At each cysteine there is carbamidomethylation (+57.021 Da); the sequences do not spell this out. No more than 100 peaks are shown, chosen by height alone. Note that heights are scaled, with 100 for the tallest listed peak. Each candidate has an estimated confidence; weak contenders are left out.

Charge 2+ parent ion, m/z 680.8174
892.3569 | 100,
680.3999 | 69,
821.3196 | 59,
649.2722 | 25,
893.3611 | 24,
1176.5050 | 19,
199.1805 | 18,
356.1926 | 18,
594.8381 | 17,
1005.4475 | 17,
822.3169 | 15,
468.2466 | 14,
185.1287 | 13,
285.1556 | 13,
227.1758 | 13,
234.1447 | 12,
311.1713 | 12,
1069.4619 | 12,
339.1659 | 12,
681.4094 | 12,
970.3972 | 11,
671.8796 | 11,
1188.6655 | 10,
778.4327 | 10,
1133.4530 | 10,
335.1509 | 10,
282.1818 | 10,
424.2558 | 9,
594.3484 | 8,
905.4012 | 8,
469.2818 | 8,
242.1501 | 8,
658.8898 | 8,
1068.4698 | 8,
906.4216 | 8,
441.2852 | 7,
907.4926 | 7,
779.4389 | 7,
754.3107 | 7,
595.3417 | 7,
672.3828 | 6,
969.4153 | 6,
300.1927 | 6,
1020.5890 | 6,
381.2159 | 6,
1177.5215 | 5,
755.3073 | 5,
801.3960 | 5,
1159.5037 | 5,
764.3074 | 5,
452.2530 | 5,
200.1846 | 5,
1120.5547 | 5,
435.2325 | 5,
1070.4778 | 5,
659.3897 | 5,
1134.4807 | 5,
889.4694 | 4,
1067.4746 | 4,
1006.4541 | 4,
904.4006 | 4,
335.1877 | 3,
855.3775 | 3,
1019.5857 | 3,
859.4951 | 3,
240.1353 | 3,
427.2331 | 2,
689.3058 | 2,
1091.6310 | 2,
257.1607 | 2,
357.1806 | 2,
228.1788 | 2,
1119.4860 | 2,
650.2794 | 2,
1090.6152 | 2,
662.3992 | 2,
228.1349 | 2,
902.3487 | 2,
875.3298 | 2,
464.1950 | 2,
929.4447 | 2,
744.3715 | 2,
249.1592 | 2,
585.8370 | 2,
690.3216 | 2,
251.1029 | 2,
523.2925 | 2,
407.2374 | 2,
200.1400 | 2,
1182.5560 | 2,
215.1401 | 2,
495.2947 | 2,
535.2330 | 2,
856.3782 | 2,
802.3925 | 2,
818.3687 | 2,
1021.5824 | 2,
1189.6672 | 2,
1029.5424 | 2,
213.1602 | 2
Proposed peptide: ALGNIAGDNAECR
Probability: 99%
Mods: only the fixed ones | Elemental formula: C53H89N19O21S | Precursor error: +0.1 ppm | Matched intensity: 44% | Bonds covered: 10 of 12 | Protein: Importin subunit alpha-6 (KPNA5, O15131) | Protein's organism: Homo sapiens
Explained peaks:
m/z 185.1287: b2
m/z 200.1400: int NI-CO
m/z 228.1349: int NI
m/z 242.1501: b3
m/z 285.1556: int LGN
m/z 335.1509: y2
m/z 339.1659: b4-NH3
m/z 356.1926: b4
m/z 441.2852: a5
m/z 452.2530: b5-NH3
m/z 464.1950: y3
m/z 469.2818: b5
m/z 523.2925: b6-NH3
m/z 535.2330: y4
m/z 649.2722: y5
m/z 650.2794: y5+i
m/z 764.3074: y6
m/z 821.3196: y7
m/z 822.3169: y7+i
m/z 875.3298: y8-NH3
m/z 892.3569: y8
m/z 893.3611: y8+i
m/z 1005.4475: y9
m/z 1006.4541: y9+i
m/z 1119.4860: y10
m/z 1176.5050: y11

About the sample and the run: The sample was obtained from Homo sapiens. Recorded for this sample: run type: fraction series; material: cell lysate tryptic digest; method: 2D SCX-RP UHPLC-MS/MS, short gradients; fraction: SCX 10 mM salt step. Ion dissociation was performed by HCD.